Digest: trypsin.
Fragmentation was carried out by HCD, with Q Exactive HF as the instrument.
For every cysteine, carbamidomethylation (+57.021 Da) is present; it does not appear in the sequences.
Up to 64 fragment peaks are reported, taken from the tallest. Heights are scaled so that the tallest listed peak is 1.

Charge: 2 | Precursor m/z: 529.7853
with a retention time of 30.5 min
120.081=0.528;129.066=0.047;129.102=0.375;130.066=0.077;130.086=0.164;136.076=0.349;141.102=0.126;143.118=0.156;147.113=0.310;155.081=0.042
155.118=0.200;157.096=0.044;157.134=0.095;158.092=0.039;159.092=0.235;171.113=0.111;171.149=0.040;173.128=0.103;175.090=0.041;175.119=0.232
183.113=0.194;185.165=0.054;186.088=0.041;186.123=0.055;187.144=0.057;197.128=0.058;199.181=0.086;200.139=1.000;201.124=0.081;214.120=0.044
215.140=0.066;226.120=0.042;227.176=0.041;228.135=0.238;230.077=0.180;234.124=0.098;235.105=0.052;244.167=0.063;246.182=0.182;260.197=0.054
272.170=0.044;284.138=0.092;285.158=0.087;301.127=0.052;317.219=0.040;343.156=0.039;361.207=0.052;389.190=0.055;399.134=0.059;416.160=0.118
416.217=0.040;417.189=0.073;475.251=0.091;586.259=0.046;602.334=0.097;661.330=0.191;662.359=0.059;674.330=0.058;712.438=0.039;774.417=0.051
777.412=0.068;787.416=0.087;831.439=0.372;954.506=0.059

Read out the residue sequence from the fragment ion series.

The precursor is at m/z 529.7853, its charge is 2+, and its neutral mass is 1057.556 Da.

Here is the y series, read from the C-terminus and starting from water plus a proton (19.018):
y1 147.113: +128.095 = K
y2 246.182: +99.069 = V
y3 361.207: +115.025 = D
y4 475.251: +114.044 = N
y5 661.330: +186.079 = W
y6 774.417: +113.087 = L/I
y7 831.439: +57.022 = G
Delta mass, final y ion to intact peptide (MH+): 227.12 = a gap (could be A + R, or L/I + N, or Q + V, in either order)

Take a proton (1.007) as the start and read the b series from the N-terminus:
b2 228.135: +227.128 = a gap (could be A + R, or L/I + N, or Q + V, in either order)
b3 285.158: +57.023 = G

Together the steps give <gap 227.128>GLWNDVK, with each open stretch written as its mass. Any L could be I.

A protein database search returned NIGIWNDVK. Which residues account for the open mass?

NI accounts for the 227.128 gap (calc. 227.127).
Its calculated mass is 1057.556 Da, and the precursor gives 1057.556.

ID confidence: 0.99
Fragment annotation:
129.10: y1-H2O
130.09: y1-NH3
147.11: y1
159.09: imm(W)
200.14: a2
228.14: b2
246.18: y2
285.16: b3
361.21: y3
416.16: internal WND
416.22: y7 2+
475.25: y4
661.33: y5
774.42: y6
831.44: y7